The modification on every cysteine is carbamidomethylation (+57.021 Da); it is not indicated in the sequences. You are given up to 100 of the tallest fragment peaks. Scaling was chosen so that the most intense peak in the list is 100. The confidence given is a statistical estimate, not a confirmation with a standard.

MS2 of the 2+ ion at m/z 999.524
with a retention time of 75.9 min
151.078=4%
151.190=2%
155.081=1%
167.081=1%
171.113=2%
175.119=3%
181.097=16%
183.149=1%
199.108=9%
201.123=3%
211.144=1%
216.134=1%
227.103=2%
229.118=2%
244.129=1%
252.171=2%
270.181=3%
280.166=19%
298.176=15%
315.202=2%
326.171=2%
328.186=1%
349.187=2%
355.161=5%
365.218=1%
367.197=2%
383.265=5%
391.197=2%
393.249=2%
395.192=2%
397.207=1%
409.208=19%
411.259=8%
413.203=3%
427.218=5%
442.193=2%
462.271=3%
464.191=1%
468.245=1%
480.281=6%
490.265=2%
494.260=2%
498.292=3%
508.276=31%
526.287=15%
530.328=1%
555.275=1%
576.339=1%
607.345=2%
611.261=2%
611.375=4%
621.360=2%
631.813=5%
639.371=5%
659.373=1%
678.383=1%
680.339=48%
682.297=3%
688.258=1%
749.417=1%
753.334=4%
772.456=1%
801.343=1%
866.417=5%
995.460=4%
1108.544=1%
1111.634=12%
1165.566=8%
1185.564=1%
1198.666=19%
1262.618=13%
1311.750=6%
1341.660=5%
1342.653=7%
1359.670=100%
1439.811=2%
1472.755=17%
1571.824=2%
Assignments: 155.081: int(PG) | 171.113: int(GL) | 175.119: y1+ | 181.097: int(PT-H2O) | 183.149: int(LP-CO) | 199.108: int(PT) | 201.123: a2+ | 211.144: int(LP) | 229.118: b2+ | 298.176: a3+ | 326.171: b3+ | 365.218: int(LPPG) | 397.207: int(PGLE) | 409.208: b4-H2O+ | 411.259: int(LPTV) | 427.218: b4+ | 464.191: y3+ | 494.260: int(PPGLE) | 498.292: a5+ | 508.276: b5-H2O+ | 526.287: b5+ | 607.345: int(PPGLEI) | 611.261: y4+ | 611.375: a6+ | 621.360: b6-H2O+ | 631.813: y11++ | 639.371: b6+ | 680.339: y12++ | 682.297: y5+ | 753.334: y6+ | 866.417: y7+ | 995.460: y8+ | 1108.544: y9+ | 1165.566: y10+ | 1262.618: y11+ | 1341.660: y12-H2O+ | 1342.653: y12-NH3+ | 1359.670: y12+ | 1472.755: y13+ | 1571.824: y14+
Call: DLPTVLPPGLEIAAFCER [99%]
Molecular formula: C90H144N22O27S
Calculated mass: 1997.0292 Da
Cleavages seen: 15 of 17
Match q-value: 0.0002
Stretches of unproven order: D1-L2, C16-E17

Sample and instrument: Digested with trypsin. Instrument = Orbitrap Exploris 480; fragmentation = HCD.